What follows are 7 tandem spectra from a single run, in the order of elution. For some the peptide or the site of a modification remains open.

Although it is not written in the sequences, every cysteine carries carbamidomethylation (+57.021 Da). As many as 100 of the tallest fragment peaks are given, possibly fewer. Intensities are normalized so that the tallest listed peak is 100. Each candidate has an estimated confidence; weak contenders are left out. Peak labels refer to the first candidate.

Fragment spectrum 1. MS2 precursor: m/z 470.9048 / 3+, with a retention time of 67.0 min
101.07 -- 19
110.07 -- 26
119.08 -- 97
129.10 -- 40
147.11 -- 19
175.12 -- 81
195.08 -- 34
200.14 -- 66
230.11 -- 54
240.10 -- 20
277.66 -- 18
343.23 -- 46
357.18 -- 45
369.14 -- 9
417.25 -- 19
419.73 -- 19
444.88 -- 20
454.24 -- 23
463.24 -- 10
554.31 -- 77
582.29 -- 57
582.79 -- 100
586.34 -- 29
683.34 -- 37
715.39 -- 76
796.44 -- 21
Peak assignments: y1 at 175.12; y3 at 417.25; y4 at 554.31; y4^2+ at 277.66; y5 at 683.34; y6 at 796.44; b2 at 230.11; y7-NH3^2+ at 454.24; y9-H2O^2+ at 582.29; y9-NH3^2+ at 582.79; Q immonium at 101.07; H immonium at 110.07
Best candidate: TQQEQLEHLER - 0.99
Measured neutral mass: 1409.693 Da

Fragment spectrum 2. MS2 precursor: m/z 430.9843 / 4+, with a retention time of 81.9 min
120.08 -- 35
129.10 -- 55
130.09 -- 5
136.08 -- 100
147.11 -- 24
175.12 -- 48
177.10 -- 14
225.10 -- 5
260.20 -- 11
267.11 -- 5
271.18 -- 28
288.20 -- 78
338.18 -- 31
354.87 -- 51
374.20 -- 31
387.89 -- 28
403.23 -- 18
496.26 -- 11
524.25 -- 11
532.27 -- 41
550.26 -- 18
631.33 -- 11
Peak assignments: y1 at 175.12; y2 at 288.20; y3 at 403.23; y4 at 532.27; y5 at 631.33; b2 at 267.11; b8^2+ at 496.26; y2-NH3 at 271.18; a3 at 338.18; F immonium at 120.08
Best candidate: HEVVHNKFVVEDLR - 0.99
Measured neutral mass: 1719.908 Da

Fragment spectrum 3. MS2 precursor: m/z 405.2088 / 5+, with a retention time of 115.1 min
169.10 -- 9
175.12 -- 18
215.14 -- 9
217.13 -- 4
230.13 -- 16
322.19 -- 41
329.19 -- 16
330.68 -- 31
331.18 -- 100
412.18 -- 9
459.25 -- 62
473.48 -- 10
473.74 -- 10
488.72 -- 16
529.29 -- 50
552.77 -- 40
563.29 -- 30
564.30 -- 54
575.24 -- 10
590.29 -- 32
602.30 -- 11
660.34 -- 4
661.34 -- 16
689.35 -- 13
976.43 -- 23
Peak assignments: y1 at 175.12; y2 at 322.19; y3 at 459.25; y3^2+ at 230.13; y4 at 590.29; y5 at 689.35; y8 at 976.43; y8^2+ at 488.72; y9^2+ at 552.77; y10^2+ at 602.30; a2 at 215.14
Best candidate: LEGKDYIVKDGDVMHFR - 0.99
Measured neutral mass: 2021.008 Da

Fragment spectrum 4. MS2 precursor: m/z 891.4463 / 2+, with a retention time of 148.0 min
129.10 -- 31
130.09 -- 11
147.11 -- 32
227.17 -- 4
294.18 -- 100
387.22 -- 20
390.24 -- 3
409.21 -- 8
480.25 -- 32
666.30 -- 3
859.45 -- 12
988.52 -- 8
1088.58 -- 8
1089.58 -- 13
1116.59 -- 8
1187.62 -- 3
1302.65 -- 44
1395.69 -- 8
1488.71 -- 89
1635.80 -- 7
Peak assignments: y1 at 147.11; y2 at 294.18; y3 at 409.21; y4 at 480.25; y6 at 666.30; y13 at 1395.69; b3 at 387.22; b7 at 859.45; b10 at 1116.59; b11 at 1187.62; b12 at 1302.65; b14 at 1488.71; b15 at 1635.80; y1-H2O at 129.10; y1-NH3 at 130.09
Best candidate: VMRPFVEGSIADADFK - 0.99
Measured neutral mass: 1780.878 Da

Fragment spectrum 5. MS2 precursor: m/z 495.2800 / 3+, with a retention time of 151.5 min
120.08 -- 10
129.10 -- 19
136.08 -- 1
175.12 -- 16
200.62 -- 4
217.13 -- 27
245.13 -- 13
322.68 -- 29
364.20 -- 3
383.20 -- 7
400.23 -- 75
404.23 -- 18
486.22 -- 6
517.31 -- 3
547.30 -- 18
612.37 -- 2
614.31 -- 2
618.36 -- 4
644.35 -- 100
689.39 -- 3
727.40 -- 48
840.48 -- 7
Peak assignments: y1 at 175.12; y3 at 400.23; y3^2+ at 200.62; y4 at 547.30; y5 at 644.35; y5^2+ at 322.68; b6 at 612.37; b7 at 727.40; b7^2+ at 364.20; b8 at 840.48; y3-NH3 at 383.20; internal-PF-CO at 217.13; internal-PF at 245.13; F immonium at 120.08
Best candidate: LKAEGIDIPFPQR - 0.98
Measured neutral mass: 1482.818 Da

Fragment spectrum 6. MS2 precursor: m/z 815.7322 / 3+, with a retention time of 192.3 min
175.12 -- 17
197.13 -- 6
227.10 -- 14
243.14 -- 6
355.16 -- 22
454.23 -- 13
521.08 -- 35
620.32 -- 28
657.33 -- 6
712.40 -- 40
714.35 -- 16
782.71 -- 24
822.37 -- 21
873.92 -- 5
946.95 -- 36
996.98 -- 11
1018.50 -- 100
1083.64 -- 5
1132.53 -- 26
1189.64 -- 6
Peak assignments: y1 at 175.12; y6 at 620.32; y8 at 822.37; y10 at 1018.50; y11 at 1132.53; y17^2+ at 946.95; y21^3+ at 782.71; b2 at 197.13; b4 at 454.23; b11^2+ at 657.33; b12^2+ at 714.35; internal-PE at 227.10; internal-PEQ at 355.16
Best candidate: VPEQVFTEVFHNPVSDGSGMIR - 0.90
Measured neutral mass: 2444.175 Da

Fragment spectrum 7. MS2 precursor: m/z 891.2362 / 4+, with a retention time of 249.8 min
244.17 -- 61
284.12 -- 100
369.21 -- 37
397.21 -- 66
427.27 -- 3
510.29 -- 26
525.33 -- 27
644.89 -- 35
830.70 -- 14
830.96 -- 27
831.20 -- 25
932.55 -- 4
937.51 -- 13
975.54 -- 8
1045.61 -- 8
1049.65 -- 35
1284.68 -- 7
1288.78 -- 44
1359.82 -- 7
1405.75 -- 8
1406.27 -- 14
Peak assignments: y2 at 244.17; y7^2+ at 427.27; y9 at 1049.65; y9^2+ at 525.33; y12 at 1288.78; y12^2+ at 644.89; y13 at 1359.82; y25^2+ at 1405.75; y25^3+ at 937.51; y30^4+ at 830.70; internal-PAD at 284.12; internal-IPAD at 397.21; internal-PADII at 510.29; y30^4+ isotope at 830.96; y30^4+ 2nd isotope at 831.20
Best candidate: EIPADIIYEDDQILAFKDIAPAAPVHFLVIPK - 0.60; alternatively none of these - 0.40
Measured neutral mass: 3560.916 Da

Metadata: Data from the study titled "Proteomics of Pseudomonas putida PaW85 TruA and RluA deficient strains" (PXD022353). organism=Pseudomonas putida KT2440. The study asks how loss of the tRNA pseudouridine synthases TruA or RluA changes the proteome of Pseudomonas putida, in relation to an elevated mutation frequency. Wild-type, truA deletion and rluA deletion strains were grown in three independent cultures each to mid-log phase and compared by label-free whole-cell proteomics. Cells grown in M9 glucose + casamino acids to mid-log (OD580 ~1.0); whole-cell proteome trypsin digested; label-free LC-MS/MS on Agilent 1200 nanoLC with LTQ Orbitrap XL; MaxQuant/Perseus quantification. Sample conditions: strain: PaW85 (KT2440 isogenic); material: whole cells; genotype: wild type; medium: M9 glucose + casamino acids; time: mid-log phase. Digest: trypsin. These spectra were measured on LTQ Orbitrap XL.